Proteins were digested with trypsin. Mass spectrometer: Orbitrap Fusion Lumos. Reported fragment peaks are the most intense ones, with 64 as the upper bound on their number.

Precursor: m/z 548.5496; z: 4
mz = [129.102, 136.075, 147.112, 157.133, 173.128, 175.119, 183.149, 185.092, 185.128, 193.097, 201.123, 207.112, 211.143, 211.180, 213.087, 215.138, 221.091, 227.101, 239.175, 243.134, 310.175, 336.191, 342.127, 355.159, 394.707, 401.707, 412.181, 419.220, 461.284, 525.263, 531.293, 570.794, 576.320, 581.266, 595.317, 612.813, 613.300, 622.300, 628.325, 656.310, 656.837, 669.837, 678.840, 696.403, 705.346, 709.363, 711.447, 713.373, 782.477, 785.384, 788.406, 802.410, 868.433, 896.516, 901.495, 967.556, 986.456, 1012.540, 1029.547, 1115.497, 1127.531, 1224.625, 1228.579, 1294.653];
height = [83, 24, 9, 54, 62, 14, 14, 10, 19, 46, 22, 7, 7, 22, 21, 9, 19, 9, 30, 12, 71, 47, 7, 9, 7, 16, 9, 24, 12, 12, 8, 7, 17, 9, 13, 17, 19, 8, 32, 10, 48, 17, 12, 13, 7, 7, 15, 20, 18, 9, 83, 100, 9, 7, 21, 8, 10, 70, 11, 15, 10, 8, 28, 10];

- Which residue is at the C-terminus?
  Lysine, symbol K.

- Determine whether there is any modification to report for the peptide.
  No, nothing to report.

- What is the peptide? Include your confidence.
  1. SLLKPTAANAPDPLPEDWKK | 0.99

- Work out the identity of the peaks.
  129.102 [y1-H2O+] | 147.112 [y1+] | 173.128 [a2+] | 201.123 [b2+] | 342.127 [internal-PED] | 401.707 [y6++] | 461.284 [y3+] | 576.320 [y4+] | 612.813 [y10++] | 705.346 [y5+] | 711.447 [b7+] | 782.477 [b8+] | 785.384 [y6-NH3+] | 802.410 [y6+] | 896.516 [b9+] | 967.556 [b10+] | 1012.540 [y8+] | 1224.625 [y10+]